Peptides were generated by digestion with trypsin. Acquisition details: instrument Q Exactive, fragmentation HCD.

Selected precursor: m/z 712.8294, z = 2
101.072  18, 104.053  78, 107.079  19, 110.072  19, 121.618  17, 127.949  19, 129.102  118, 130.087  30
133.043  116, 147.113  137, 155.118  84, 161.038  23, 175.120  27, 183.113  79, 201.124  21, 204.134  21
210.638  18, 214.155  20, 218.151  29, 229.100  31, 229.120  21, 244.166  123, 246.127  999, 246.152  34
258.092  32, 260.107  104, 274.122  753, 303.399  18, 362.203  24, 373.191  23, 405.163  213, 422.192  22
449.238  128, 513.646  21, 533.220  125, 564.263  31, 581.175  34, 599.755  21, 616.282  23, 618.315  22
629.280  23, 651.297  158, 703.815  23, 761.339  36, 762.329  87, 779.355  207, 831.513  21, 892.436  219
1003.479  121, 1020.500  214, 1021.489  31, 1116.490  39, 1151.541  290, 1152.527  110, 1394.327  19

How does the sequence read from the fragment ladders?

Precursor (2+) at m/z 712.8294: neutral mass 1423.644 Da.

The y-ion series, read from the C-terminus, with a start of 19.018 (water plus a proton):
y1 147.113: +128.095 = K
y2 218.151: +71.038 = A
y4 362.203: +144.052 = maybe G + S; order not shown
y5 449.238: +87.035 = S
y6 564.263: +115.025 = D
y7 651.297: +87.034 = S
y8 779.355: +128.058 = Q
y9 892.436: +113.081 = L/I
y10 1020.500: +128.064 = Q
y11 1151.541: +131.041 = M
From the final y ion to the full peptide (MH+): 273.11 = maybe C(+57.02) + L/I, or S + W; order not shown

b series, N-terminal end first, starting from the mass of a proton (1.007):
b2 274.122: +273.115 = maybe C(+57.02) + L/I, or S + W; order not shown
b3 405.163: +131.041 = M
b4 533.220: +128.057 = Q

These singly charged ions give only part of the sequence: [273.115]MQLQSDS[144.052]AK. Any L could be I.

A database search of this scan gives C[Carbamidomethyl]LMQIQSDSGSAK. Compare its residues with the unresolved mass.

273.115 = C[Carbamidomethyl]L (calculated 273.115)
144.052 = GS (calculated 144.053)
Whole peptide: calculated 1423.644 Da, measured 1423.644.

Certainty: firm, 99%
Peak labels:
- 147.11: y1
- 218.15: y2
- 362.20: y4
- 449.24: y5
- 564.26: y6
- 651.30: y7
- 779.36: y8
- 892.44: y9
- 1020.50: y10
- 1151.54: y11
- 274.12: b2
- 405.16: b3
- 533.22: b4
- 129.10: y1-H2O
- 130.09: y1-NH3
- 201.12: y2-NH3
- 761.34: y8-H2O
- 762.33: y8-NH3
- 1003.48: y10-NH3
- 629.28: b5-NH3
- 133.04: a1
- 246.13: a2
- 260.11: internal-MQ
- 373.19: internal-LMQ
- 101.07: imm Q
- 104.05: imm M